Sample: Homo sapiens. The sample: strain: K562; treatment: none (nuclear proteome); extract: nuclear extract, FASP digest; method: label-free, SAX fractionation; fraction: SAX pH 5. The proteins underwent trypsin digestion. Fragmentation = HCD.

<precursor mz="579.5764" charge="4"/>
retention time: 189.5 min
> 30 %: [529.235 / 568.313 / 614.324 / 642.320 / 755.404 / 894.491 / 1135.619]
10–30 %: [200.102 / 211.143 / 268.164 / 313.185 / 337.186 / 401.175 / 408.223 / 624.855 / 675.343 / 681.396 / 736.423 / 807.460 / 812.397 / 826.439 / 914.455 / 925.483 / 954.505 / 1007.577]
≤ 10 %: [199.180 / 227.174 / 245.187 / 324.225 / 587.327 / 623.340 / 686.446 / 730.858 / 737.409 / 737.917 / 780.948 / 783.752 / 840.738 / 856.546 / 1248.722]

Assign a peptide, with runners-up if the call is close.
  RDEQILAQLLPLLHGNVNGSK (confident, 99%)

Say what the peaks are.
642.320,b5
568.313,y11^2
529.235,b4
1135.619,y11
755.404,b6
614.324,a5
624.855,y12^2
313.185,int LAQ
812.397,y8
675.343,y7
200.102,int AQ
736.423,y14-18^2
954.505,b8
826.439,b7
211.143,int LP
925.483,y9
681.396,y13^2
401.175,b3
324.225,int LLP
227.174,int IL
199.180,int IL-28
780.948,y15^2

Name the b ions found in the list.
b3, b4, b5, b6, b7 and b8.